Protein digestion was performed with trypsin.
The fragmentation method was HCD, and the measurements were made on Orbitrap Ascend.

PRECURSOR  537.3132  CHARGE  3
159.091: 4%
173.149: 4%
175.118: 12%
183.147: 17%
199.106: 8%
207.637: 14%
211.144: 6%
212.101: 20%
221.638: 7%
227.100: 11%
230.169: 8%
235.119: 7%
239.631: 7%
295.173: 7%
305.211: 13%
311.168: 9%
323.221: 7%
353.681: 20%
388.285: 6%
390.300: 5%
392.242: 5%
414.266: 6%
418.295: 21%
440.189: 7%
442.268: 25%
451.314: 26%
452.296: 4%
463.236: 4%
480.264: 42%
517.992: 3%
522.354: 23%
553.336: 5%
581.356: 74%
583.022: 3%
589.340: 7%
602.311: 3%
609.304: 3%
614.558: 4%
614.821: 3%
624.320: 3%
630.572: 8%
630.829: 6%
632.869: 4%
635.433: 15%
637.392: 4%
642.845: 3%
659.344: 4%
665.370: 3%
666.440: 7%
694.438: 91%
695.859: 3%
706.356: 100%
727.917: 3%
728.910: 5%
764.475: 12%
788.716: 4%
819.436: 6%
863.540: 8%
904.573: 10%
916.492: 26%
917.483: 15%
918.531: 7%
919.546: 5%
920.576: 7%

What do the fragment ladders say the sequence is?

The neutral mass calculated from the precursor m/z 537.3132 and charge 3+ is 1608.918 Da.

y ladder (C-terminus first), start = water + proton (19.018):
y1 175.118: +156.100 = R
y? 480.264: +305.146 = a gap of unknown composition
y? 609.304: +129.040 = E
y? 706.356: +97.052 = P
y? 819.436: +113.080 = L/I
y? 916.492: +97.056 = P
The gap from the last y ion to the whole peptide (MH+) is 693.43, which corresponds to a gap of unknown composition

For the b series, read from the N-terminus and start from a proton (1.007):
b1 418.295: +417.288 = L/I with the terminal +304.21
b2 581.356: +163.061 = Y
b3 694.438: +113.082 = L/I
b5 904.573: +210.135 = a gap that could be L/I + P

So far the sequence reads [TMTpro]-LYLPLPE[gap 305.146]R, with masses in place of the unread parts. L = Leu or Ile.

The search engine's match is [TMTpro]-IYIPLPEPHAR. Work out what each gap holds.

305.146 Da is PHA, whose residues add up to 305.149.
The whole peptide comes to 1608.931 Da, against 1608.918 measured.

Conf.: confident
Explained peaks: 175.12 y1; 183.15 int(IP-CO); 199.11 int(PE-CO); 211.14 int(IP); 227.10 int(PE); 305.21 whole tag; 353.68 y6++; 390.30 a1; 418.30 b1; 463.24 y4-NH3; 480.26 y4; 581.36 b2; 609.30 y5; 666.44 a3; 694.44 b3; 706.36 y6; 819.44 y7; 904.57 b5; 916.49 y8